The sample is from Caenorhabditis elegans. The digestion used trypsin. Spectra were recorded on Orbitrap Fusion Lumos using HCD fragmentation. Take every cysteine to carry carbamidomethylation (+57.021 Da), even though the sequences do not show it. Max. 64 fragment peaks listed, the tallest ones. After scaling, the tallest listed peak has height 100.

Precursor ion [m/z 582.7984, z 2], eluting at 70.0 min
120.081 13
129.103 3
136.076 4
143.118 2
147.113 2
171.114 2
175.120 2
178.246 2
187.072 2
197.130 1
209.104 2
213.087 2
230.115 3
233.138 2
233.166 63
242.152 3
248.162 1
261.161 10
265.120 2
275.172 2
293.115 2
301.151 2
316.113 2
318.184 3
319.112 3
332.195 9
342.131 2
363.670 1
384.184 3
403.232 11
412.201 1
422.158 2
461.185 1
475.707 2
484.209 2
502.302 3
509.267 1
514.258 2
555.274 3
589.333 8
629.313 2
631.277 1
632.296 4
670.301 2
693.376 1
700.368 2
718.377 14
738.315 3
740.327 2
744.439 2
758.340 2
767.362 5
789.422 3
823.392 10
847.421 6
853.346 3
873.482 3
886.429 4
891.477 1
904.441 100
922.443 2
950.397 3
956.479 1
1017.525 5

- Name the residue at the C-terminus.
  Lysine [K].

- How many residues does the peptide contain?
  Length: 12 residues.

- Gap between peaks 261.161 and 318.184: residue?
  The difference is 57.023, which corresponds to glycine (G), residue mass 57.021.

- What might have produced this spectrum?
  FIGEESVAGGAK (confident, 99%)

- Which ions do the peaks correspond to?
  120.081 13 Imm-F
129.103 3 y1-H2O
136.076 4 ?
143.118 2 int IG-CO
147.113 2 y1
171.114 2 int IG
175.120 2 ?
178.246 2 ?
187.072 2 int GE
197.130 1 ?
209.104 2 ?
213.087 2 ?
230.115 3 ?
233.138 2 ?
233.166 63 a2
242.152 3 ?
248.162 1 ?
261.161 10 b2
265.120 2 ?
275.172 2 y3
293.115 2 ?
301.151 2 ?
316.113 2 int GEE
318.184 3 b3
319.112 3 ?
332.195 9 y4
342.131 2 ?
363.670 1 ?
384.184 3 ?
403.232 11 y5
412.201 1 ?
422.158 2 ?
461.185 1 ?
475.707 2 ?
484.209 2 ?
502.302 3 y6
509.267 1 y11^2
514.258 2 ?
555.274 3 ?
589.333 8 y7
629.313 2 ?
631.277 1 ?
632.296 4 ?
670.301 2 ?
693.376 1 ?
700.368 2 y8-H2O
718.377 14 y8
738.315 3 ?
740.327 2 ?
744.439 2 ?
758.340 2 ?
767.362 5 ?
789.422 3 ?
823.392 10 ?
847.421 6 y9
853.346 3 ?
873.482 3 ?
886.429 4 y10-H2O
891.477 1 ?
904.441 100 y10
922.443 2 ?
950.397 3 ?
956.479 1 ?
1017.525 5 y11

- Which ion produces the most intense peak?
  The annotation at m/z 904.441 is y10, which stands for the last 10 residues (GEESVAGGAK), charge 1+.

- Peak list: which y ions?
  y1, y3, y4, y5, y6, y7, y8, y9, y10 and y11.

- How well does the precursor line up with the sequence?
  Theoretical m/z 582.7984; mass error 0.0 ppm.

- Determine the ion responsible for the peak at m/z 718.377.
  That peak, m/z 718.377, is y8: the last 8 residues (ESVAGGAK), charge 1+.